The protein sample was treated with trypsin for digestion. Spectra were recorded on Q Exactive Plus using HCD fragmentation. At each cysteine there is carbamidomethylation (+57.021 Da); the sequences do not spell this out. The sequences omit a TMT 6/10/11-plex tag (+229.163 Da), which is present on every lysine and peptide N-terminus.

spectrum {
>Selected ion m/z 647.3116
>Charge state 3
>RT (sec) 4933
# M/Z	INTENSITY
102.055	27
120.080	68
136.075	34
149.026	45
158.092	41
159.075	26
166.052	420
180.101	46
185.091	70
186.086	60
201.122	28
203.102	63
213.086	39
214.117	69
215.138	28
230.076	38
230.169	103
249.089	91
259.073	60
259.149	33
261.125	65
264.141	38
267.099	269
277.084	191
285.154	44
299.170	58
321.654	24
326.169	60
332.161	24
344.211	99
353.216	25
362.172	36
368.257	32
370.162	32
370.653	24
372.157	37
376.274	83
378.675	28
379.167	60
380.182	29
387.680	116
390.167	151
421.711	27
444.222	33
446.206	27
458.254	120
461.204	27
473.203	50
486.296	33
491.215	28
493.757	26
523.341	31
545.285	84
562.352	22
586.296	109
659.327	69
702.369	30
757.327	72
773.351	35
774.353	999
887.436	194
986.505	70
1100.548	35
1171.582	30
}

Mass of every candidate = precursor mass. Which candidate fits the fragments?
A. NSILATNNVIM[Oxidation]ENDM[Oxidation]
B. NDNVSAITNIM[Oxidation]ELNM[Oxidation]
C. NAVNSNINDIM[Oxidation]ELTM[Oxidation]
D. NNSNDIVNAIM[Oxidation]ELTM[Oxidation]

Best fit: D
Totals of matched b and y ions: 2 for A, 2 for B, 5 for C and 12 for D.

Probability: 99%
Peak annotations: b5 = 774.35 | y1 = 166.05 | y2 = 267.10 | b6 = 887.44 | M[Oxidation]E internal = 277.08 | IM[Oxidation]E internal = 390.17 | b2 = 458.25 | intact tag = 230.17 | b1 = 344.21 | y2-H2O = 249.09 | b3 = 545.29 | b5-NH3 = 757.33 | b7 = 986.51 | VN internal = 214.12 | b4 = 659.33 | IM[Oxidation] internal = 261.13 | y2-CH4SO = 203.10 | M[Oxidation]E-H2O internal = 259.07 | NA internal = 186.09 | NAI internal = 299.17 | VNA internal = 285.15 | NA-CO internal = 158.09 | ND internal = 230.08 | IM[Oxidation]E-H2O internal = 372.16 | y3-H2O = 362.17 | b8 = 1100.55 | b9 = 1171.58 | y3 = 380.18 | LT internal = 215.14 | y4-H2O = 491.22 | NAIM[Oxidation] internal = 446.21 | AIM[Oxidation]E internal = 461.20 | imm(E) = 102.06 | AIM[Oxidation] internal = 332.16